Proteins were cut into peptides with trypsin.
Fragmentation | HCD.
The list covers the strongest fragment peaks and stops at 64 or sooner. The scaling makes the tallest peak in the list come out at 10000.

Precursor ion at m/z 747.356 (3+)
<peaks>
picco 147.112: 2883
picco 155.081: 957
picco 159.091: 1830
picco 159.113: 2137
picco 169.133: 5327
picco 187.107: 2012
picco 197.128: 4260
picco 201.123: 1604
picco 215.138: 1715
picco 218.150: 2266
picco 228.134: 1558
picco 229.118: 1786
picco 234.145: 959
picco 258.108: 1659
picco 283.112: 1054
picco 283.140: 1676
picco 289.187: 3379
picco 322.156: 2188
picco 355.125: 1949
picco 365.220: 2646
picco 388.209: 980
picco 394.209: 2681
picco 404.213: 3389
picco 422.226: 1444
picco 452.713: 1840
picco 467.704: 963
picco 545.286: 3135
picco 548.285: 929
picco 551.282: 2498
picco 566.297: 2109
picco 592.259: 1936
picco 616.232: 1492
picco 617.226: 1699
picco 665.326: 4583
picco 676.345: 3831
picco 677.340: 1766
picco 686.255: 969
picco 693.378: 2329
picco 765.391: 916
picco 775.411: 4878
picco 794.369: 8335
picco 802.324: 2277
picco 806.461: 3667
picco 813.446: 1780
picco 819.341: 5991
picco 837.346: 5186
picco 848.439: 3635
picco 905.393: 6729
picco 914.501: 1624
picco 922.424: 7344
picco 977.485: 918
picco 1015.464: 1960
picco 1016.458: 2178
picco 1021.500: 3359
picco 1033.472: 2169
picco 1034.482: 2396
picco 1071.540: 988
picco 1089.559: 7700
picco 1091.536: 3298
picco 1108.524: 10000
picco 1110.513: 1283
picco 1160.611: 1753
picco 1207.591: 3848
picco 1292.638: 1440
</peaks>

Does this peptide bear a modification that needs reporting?
No.

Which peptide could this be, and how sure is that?
  WYNQSGTPVVSVQENFDAAK (near certain)

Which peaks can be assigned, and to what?
147.11 y1+
218.15 y2+
289.19 y3+
404.21 y4+
551.28 y5+
665.33 y6+
794.37 y7+
922.42 y8+
1021.50 y9+
1108.52 y10+
1207.59 y11+
837.35 b7+
1033.47 b9+
201.12 y2-NH3+
905.39 y8-NH3+
452.71 y8-H2O++
819.34 b7-H2O+
1015.46 b9-H2O+
322.16 a2+
159.11 int. VS-CO
169.13 int. PV-CO
187.11 int. VS
197.13 int. PV
228.13 int. VQ
258.11 int. QE
159.09 imm(W)
1016.46 b9-H2O+ 13C
1034.48 b9+ 13C

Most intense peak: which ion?
The signal at m/z 1108.524 is annotated y10+: the last 10 residues (SVQENFDAAK), charge 1+.

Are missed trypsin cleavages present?
No missed cleavages.